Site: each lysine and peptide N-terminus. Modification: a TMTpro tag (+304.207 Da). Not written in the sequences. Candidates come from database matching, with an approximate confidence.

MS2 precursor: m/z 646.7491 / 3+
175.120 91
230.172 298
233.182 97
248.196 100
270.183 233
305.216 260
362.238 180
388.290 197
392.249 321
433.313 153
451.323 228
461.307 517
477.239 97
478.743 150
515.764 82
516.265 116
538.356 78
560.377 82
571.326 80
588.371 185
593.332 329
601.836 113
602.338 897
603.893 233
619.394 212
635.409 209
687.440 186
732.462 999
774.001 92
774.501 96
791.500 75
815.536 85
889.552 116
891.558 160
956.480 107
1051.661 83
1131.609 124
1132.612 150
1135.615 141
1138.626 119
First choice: SPVVSKPPSK
ID confidence: 99%
Close rivals: none
Precursor error: +6.4 ppm
Fragment assignments: 732.462 (y4) | 461.307 (a2) | 392.249 (b1) | 305.216 (cleaved tag) | 603.893 (b6²⁺) | 451.323 (y1) | 635.409 (y3) | 687.440 (b4) | 588.371 (b3) | 433.313 (y1-H2O) | 774.501 (y9²⁺ 13C) | 774.001 (y9²⁺) | 815.536 (internal PVVSK) | 560.377 (a3) | 538.356 (y2)

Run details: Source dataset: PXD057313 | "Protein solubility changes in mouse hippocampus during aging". Sample: Mus musculus. The sample: run type: fraction series; material: hippocampus; fraction: 14. For digestion, trypsin was used. These are HCD spectra acquired on Orbitrap Exploris 480.